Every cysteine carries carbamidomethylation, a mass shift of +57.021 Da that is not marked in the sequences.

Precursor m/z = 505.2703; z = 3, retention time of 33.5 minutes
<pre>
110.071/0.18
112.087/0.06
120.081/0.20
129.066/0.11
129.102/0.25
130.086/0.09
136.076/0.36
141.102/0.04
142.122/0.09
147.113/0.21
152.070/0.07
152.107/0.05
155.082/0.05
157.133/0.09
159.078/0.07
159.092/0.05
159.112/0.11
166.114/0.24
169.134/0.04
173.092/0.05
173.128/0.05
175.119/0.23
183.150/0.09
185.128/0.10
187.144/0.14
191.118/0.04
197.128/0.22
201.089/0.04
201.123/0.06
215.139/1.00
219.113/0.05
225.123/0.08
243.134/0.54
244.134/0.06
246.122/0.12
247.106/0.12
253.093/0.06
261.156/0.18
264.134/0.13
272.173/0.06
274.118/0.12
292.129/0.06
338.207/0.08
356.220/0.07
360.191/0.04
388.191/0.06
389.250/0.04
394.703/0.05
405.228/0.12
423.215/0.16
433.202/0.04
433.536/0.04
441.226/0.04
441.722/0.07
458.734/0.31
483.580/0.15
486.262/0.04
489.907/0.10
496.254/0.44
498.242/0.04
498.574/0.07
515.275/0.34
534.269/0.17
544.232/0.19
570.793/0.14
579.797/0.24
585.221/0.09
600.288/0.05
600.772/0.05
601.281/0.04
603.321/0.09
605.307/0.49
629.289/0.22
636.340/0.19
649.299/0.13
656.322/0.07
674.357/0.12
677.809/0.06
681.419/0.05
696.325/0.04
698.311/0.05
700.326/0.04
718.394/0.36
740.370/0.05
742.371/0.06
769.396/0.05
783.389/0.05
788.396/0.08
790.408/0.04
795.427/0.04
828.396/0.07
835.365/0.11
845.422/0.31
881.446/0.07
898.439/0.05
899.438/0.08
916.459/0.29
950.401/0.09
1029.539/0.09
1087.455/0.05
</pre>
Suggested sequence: EILELAGNAARDNK
Confidence in the match: near certain, 99%
Elemental formula: C63H108N20O23
Error: -0.4 ppm
Bonds covered: 10 of 13
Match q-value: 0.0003
Neutral mass: 1512.789 Da
Termini: one end was not made by the enzyme
Order not fixed by the main ion series: E1-I2, A10-D12
Peak assignments: 215.14 a2 | 243.13 b2 | 515.28 y10++ | 845.42 y8 | 458.73 y9++ | 916.46 y9 | 129.10 y1-H2O | 579.80 y11++ | 147.11 y1 | 636.34 y12++ | 261.16 y2 | 423.22 y8++ | 570.79 y11-H2O++ | 674.36 y6 | 1029.54 y10 | 603.32 y5 | 130.09 y1-NH3 | 338.21 b3-H2O | 899.44 y9-NH3 | 788.40 y7 | 225.12 b2-H2O | 356.22 b3 | 828.40 y8-NH3 | 112.09 immonium R-NH3 | 394.70 y7++

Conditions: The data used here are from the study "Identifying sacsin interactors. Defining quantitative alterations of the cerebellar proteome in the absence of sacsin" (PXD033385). Species in the dataset: Homo sapiens and Mus musculus. Experimental condition: strain: C57BL/6; material: cerebellum; genotype: Sacs knockout; extract: whole tissue lysate (8 M urea); method: Orbitrap Exploris 480. enzyme=trypsin. For these spectra the fragmentation method was HCD.